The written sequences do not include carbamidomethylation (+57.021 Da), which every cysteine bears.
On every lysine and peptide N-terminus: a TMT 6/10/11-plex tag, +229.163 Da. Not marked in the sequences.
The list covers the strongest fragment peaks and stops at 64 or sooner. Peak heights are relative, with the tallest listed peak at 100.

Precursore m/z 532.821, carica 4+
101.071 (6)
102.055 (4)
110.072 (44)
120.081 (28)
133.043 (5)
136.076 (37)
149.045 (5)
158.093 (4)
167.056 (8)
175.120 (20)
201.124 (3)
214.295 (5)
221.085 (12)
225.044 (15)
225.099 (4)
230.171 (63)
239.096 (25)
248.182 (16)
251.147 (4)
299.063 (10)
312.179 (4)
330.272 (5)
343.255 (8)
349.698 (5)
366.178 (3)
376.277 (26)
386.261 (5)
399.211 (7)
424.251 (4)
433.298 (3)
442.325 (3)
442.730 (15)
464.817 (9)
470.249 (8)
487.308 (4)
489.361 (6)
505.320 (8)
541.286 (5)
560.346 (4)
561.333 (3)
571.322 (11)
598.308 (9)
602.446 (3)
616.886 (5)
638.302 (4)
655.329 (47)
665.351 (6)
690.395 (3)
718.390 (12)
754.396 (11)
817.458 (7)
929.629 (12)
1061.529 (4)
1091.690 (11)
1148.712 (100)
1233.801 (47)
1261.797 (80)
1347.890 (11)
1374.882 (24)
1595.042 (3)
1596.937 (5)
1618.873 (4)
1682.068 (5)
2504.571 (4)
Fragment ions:
m/z 175.120: y1
m/z 312.179: y2
m/z 399.211: y3
m/z 470.249: y4
m/z 541.286: y5
m/z 598.308: y6
m/z 655.329: y7
m/z 754.396: y8
m/z 343.255: b1
m/z 442.325: b2
m/z 464.817: b4(2+)
m/z 1091.690: b5
m/z 1148.712: b6
m/z 1261.797: b7
m/z 1374.882: b8
m/z 158.093: y1-17
m/z 638.302: y7-17
m/z 1233.801: a7
m/z 225.099: internal SH
m/z 487.308: internal EK
m/z 102.055: Imm-E
m/z 110.072: Imm-H
m/z 136.076: Imm-Y
m/z 230.171: tag ion
Proposed peptide: LVEKYGLLVGGAASHR (near certain)
Calculated monoisotopic mass: 2127.2570 Da; Bond coverage: 14 of 15; Protein's organism: Homo sapiens

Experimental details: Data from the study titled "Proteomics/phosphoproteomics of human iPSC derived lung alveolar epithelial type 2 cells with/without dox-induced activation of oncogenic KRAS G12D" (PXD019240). The sample material stems from Homo sapiens. The sample: strain: iPSC line with NKX2-1 GFP and SFTPC tdTomato reporters; material: iPSC-derived alveolar epithelial type 2 cells; genotype: doxycycline-inducible KRAS G12D in AAVS1; extract: whole proteome; tmt mix: doxycycline vs vehicle. Enzyme used for proteolysis: trypsin. What were the spectra measured on? Q Exactive HF-X. Fragments with a clear isotope pattern were recalculated as singly charged ions.